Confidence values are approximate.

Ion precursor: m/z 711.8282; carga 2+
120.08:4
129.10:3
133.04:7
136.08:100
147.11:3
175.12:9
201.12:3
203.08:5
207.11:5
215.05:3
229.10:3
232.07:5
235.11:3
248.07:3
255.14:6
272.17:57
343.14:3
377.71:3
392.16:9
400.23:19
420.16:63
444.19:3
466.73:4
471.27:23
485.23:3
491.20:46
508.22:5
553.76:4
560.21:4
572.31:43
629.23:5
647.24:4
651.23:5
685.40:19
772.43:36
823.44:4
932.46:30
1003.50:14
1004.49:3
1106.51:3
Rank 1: C[Pyro-carbamidomethyl]LYAC[Carbamidomethyl]SLTAQPR
Confidence: moderate
Other possibilities: none
Measured neutral mass: 1421.642 Da
Matched peaks:
120.08:4 = ?
129.10:3 = ?
133.04:7 = imm. C(cam)
136.08:100 = imm. Y
147.11:3 = ?
175.12:9 = y(1)
201.12:3 = int(SL)
203.08:5 = ?
207.11:5 = int(YA-CO)
215.05:3 = ?
229.10:3 = a(2)
232.07:5 = int(AC[Carbamidomethyl])
235.11:3 = int(YA)
248.07:3 = int(C[Carbamidomethyl]S)
255.14:6 = y(2)-NH3
272.17:57 = y(2)
343.14:3 = ?
377.71:3 = y(7)-H2O^2
392.16:9 = a(3)
400.23:19 = y(3)
420.16:63 = b(3)
444.19:3 = ?
466.73:4 = y(8)^2
471.27:23 = y(4)
485.23:3 = ?
491.20:46 = b(4)
508.22:5 = int(LYAC[Carbamidomethyl])
553.76:4 = ?
560.21:4 = ?
572.31:43 = y(5)
629.23:5 = ?
647.24:4 = ?
651.23:5 = b(5)
685.40:19 = y(6)
772.43:36 = y(7)
823.44:4 = ?
932.46:30 = y(8)
1003.50:14 = y(9)
1004.49:3 = ?
1106.51:3 = ?

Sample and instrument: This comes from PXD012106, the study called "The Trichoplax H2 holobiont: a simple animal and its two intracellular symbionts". Sample from Trichoplax sp. H2. Recorded for this sample: material: whole animals. Digestion protease: trypsin. MS/MS on Q Exactive, fragmentation by HCD.